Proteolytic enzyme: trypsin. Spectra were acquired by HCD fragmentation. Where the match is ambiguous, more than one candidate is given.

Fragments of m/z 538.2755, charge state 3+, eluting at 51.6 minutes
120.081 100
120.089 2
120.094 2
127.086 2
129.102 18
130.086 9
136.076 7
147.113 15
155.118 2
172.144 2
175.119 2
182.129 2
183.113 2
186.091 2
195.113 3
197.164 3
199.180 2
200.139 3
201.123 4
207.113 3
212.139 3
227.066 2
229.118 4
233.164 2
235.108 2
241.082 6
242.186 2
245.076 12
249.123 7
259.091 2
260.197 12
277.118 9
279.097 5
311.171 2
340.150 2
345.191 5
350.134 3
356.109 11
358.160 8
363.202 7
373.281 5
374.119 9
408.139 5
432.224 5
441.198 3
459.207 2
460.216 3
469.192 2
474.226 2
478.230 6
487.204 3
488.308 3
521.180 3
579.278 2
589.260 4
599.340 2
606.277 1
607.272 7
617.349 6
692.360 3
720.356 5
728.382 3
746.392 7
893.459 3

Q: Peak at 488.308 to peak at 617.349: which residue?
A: Delta = 129.041; match: glutamate (E) (residue mass 129.043).

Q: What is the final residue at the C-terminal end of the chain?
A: Lysine [K].

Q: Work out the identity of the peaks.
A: {"147.113": "y1 +K", "260.197": "y2 +L", "373.281": "y3 +L", "488.308": "y4 +D", "617.349": "y5 +E", "746.392": "y6 +E", "893.459": "y7 +F", "200.139": "b2 +KA", "363.202": "b3 +Y", "478.230": "b4 +D", "607.272": "b5 +E", "720.356": "b6 +L", "129.102": "y1-H2O", "130.086": "y1-NH3", "242.186": "y2-H2O", "599.340": "y5-H2O", "728.382": "y6-H2O", "182.129": "b2-H2O", "183.113": "b2-NH3", "345.191": "b3-H2O", "460.216": "b4-H2O", "589.260": "b5-H2O", "172.144": "a2", "579.278": "a5", "692.360": "a6", "201.123": "int. DL-CO", "207.113": "int. AY-CO", "227.066": "int. DE-H2O", "229.118": "int. DL", "235.108": "int. AY", "241.082": "int. EE-H2O", "245.076": "int. DE", "249.123": "int. FE-CO", "259.091": "int. EE", "277.118": "int. FE", "279.097": "int. YD", "340.150": "int. DEL-H2O", "350.134": "int. AYD", "356.109": "int. EED-H2O", "358.160": "int. DEL", "374.119": "int. EED", "408.139": "int. YDE", "487.204": "int. EEDL", "120.081": "F immonium", "136.076": "Y immonium"}

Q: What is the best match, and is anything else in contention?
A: KAYDELFEEDLLK
Confidence in the match: high